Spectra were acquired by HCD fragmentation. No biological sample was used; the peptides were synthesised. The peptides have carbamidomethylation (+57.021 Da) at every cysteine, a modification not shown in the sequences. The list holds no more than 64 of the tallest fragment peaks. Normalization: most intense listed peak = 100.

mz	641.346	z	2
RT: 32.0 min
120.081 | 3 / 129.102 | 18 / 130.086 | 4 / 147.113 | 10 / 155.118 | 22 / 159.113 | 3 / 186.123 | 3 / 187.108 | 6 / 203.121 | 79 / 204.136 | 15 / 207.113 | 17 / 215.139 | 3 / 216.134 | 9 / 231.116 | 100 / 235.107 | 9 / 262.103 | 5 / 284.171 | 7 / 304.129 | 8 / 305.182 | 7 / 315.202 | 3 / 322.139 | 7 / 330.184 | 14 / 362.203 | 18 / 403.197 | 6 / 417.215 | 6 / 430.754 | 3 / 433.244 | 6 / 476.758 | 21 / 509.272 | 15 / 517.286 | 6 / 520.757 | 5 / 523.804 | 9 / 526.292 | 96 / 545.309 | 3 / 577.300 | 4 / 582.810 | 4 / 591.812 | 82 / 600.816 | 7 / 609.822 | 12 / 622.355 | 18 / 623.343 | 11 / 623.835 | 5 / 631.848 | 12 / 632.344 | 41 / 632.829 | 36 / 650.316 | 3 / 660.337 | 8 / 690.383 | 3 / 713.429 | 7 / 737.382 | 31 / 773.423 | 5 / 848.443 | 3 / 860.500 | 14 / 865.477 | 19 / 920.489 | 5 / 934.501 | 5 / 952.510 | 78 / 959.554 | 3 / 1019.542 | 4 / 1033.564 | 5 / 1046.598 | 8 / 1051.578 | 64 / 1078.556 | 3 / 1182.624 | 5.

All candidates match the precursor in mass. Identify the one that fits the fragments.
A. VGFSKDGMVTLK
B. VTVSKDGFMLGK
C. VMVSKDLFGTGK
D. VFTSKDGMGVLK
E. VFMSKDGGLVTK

VMVSKDLFGTGK, candidate C. b and y ions matched to peaks: 3 for A, 5 for B, 23 for C, 4 for D and 3 for E.

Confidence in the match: secure, 99%
Peak identities: {"y1": 147.113, "y2": 204.136, "y3": 305.182, "y4": 362.203, "y5": 509.272, "y6": 622.355, "y7": 737.382, "y8": 865.477, "y8^2": 433.244, "y9": 952.510, "y9^2": 476.758, "y10": 1051.578, "y10^2": 526.292, "y11": 1182.624, "y11^2": 591.812, "b2": 231.116, "b3": 330.184, "b4": 417.215, "b5": 545.309, "b6": 660.337, "b7": 773.423, "b8": 920.489, "b10": 1078.556, "y1-18": 129.102, "y1-17": 130.086, "y2-18": 186.123, "y2-17": 187.108, "y8-17": 848.443, "y9-18": 934.501, "y10-18": 1033.564, "y10-18^2": 517.286, "y11-18^2": 582.810, "a2": 203.121, "p-18^2": 632.344, "p-17^2": 632.829, "internal SK": 216.134, "internal VSK": 315.202, "immonium F": 120.081}